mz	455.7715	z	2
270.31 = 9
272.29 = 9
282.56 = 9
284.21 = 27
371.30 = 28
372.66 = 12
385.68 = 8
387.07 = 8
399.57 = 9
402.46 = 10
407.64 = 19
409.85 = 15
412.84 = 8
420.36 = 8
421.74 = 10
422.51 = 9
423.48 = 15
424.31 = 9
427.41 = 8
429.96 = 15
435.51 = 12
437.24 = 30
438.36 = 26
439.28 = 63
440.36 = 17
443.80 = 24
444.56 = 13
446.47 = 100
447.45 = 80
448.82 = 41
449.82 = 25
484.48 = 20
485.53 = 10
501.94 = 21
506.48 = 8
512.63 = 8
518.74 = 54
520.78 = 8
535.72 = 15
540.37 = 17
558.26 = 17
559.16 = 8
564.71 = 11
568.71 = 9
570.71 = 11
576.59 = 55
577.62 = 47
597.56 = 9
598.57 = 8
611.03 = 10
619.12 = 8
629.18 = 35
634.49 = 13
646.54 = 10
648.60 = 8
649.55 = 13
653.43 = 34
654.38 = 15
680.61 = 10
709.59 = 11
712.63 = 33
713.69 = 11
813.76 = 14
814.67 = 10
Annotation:
* 272.29 = y2
* 371.30 = y3
* 427.41 = b4
* 446.47 = precursor-H2O(2+)
* 484.48 = y4
* 540.37 = b5
* 597.56 = y5
* 712.63 = y6
* 713.69 = y6+i
* 813.76 = y7
Best candidate: PTDILVPR (firm, 98%)
Molecular formula: C41H71N11O12 | Monoisotopic mass: 909.5284 Da | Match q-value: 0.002 | Precursor neutral mass: 909.528 Da | Residues whose order the peaks leave open: P7-R8

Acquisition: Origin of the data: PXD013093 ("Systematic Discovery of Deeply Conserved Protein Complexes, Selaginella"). In terms of species, the sample is from Selaginella moellendorffii. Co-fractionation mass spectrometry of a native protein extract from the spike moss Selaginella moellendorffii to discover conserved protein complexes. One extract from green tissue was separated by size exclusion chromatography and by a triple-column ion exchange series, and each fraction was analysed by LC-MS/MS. Sample details: run type: fraction series; material: green tissue; extract: native protein extract, size exclusion chromatography; fraction: SEC fraction 30. The peptides come from proteins digested with trypsin. MS instrument: Orbitrap Fusion Lumos. Fragment masses are of low resolution, good to about 0.5 m/z.